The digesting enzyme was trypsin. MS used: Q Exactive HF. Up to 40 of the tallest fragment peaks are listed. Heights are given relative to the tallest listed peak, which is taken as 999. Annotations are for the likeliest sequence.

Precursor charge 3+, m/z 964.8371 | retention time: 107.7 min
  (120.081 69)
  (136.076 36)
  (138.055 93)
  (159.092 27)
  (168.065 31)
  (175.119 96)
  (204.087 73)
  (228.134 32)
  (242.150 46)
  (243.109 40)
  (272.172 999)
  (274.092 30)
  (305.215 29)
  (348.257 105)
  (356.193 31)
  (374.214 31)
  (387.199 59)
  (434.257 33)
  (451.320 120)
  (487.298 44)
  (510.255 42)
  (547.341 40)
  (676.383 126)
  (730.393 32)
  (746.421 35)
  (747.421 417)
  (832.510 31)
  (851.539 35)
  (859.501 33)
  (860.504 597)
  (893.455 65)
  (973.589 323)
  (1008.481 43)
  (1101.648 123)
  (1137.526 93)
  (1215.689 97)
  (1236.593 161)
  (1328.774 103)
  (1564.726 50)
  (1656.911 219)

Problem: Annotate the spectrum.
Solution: 136.08: imm. Y, 175.12: y1, 228.13: int. NL, 242.15: int. IQ, 243.11: int. QN, 272.17: y2, 305.22: cleaved tag, 356.19: int. IQN, 387.20: y3, 434.26: b1, 547.34: b2, 676.38: b3, 730.39: y6, 747.42: b4, 832.51: a5, 860.50: b5, 893.46: y7, 973.59: b6, 1008.48: y8, 1101.65: b7, 1137.53: y9, 1215.69: b8, 1236.59: y10, 1328.77: b9, 1564.73: y13, 1656.91: b12

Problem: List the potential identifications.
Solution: [TMTpro]-ELEALIQNLDNVVEDYMLVDPR
Probability: 0.99
Other candidates: -

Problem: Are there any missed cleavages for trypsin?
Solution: It has none.

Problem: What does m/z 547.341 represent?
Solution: That's b2 at m/z 547.341, in other words the first 2 residues (EL), charge 1+.

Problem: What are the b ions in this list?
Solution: b1, b2, b3, b4, b5, b6, b7, b8, b9 and b12.

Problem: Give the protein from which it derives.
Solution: Vigilin (Hdlbp, Q9Z1A6), residues 789 to 810.